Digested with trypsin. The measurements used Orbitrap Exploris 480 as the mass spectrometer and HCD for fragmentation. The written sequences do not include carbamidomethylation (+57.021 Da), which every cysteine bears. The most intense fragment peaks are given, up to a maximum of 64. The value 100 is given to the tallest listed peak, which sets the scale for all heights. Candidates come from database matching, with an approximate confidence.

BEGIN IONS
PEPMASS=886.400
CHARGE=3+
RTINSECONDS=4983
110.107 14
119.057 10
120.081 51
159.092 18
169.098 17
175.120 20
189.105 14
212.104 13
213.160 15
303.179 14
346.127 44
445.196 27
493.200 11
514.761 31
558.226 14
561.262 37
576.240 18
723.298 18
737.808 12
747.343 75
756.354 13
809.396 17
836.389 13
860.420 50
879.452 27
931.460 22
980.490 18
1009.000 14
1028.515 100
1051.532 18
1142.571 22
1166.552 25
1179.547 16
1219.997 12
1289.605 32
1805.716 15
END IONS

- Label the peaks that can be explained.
  175.120 is y1 +R | 303.179 is y2 +Q | 561.262 is y4 +EE | 747.343 is y5 +W | 860.420 is y6 +L | 931.460 is y7 +A | 1028.515 is y8 +P | 514.761 is y8^2 | 1142.571 is y9 +N | 1289.605 is y10 +F | 346.127 is b3 +TED | 445.196 is b4 +V | 576.240 is b5 +M | 723.298 is b6 +F | 836.389 is b7 +I | 558.226 is b5-18 | 169.098 is int(PA) | 212.104 is int(NP) | 120.081 is imm F | 159.092 is imm W

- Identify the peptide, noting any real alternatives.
  TEDVMFISDNESFNPALWEEQR
Est. probability: 99%
Other contenders: none found